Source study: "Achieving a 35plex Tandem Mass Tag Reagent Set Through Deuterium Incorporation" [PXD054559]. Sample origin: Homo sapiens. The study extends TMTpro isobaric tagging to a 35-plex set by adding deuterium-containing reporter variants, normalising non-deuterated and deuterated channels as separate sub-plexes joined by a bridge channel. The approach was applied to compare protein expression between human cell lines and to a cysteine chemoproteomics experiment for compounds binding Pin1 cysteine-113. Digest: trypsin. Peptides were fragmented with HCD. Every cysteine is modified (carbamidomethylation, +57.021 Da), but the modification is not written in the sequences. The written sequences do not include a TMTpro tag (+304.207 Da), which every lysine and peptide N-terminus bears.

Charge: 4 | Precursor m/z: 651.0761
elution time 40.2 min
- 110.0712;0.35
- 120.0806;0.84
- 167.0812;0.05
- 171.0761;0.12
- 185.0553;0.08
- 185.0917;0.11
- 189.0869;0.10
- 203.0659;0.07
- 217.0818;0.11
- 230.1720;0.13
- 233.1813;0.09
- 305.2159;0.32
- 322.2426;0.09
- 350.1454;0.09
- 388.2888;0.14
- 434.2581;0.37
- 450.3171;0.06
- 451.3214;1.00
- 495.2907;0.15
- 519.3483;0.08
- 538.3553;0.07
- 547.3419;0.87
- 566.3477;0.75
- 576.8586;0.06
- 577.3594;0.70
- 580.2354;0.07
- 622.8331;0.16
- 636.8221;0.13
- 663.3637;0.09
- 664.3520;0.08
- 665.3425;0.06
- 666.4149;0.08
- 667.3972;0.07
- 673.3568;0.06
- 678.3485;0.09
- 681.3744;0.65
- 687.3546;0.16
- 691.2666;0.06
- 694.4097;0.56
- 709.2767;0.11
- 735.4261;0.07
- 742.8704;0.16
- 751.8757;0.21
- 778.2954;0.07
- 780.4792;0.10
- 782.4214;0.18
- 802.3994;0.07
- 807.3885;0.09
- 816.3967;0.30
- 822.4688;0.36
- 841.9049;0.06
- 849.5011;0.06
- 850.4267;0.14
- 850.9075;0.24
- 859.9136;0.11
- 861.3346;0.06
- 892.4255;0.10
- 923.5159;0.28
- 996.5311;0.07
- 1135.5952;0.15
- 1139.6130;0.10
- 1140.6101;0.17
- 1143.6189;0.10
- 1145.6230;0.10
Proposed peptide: ELFQTPDHTEESTTDDK, very strong
Molecular formula: C99[13C]14H175N23[15N]4O42 | Backbone bonds with an ion: 14 of 16 | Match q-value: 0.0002 | Source protein: Proliferation marker protein Ki-67 (MKI67, P46013) | Protein positions: 2081-2097 | Protein's organism: Homo sapiens | Precursor neutral mass: 2600.275 Da
Identified fragments:
m/z 110.0712: imm H
m/z 120.0806: imm F
m/z 171.0761: internal ST-H2O
m/z 189.0869: internal ST
m/z 217.0818: internal ES
m/z 305.2159: cleaved tag
m/z 350.1454: internal PDH
m/z 434.2581: b1
m/z 451.3214: y1
m/z 519.3483: a2
m/z 547.3419: b2
m/z 566.3477: y2
m/z 580.2354: internal PDHTE
m/z 663.3637: y3-H2O
m/z 664.3520: y3-NH3
m/z 666.4149: a3
m/z 678.3485: b9-H2O(2+)
m/z 681.3744: y3
m/z 687.3546: b9(2+)
m/z 694.4097: b3
m/z 709.2767: internal PDHTEE
m/z 742.8704: b10-H2O(2+)
m/z 751.8757: b10(2+)
m/z 782.4214: y4
m/z 807.3885: b11-H2O(2+)
m/z 816.3967: b11(2+)
m/z 822.4688: b4
m/z 850.9075: b12-H2O(2+)
m/z 859.9136: b12(2+)
m/z 923.5159: b5
m/z 1135.5952: b7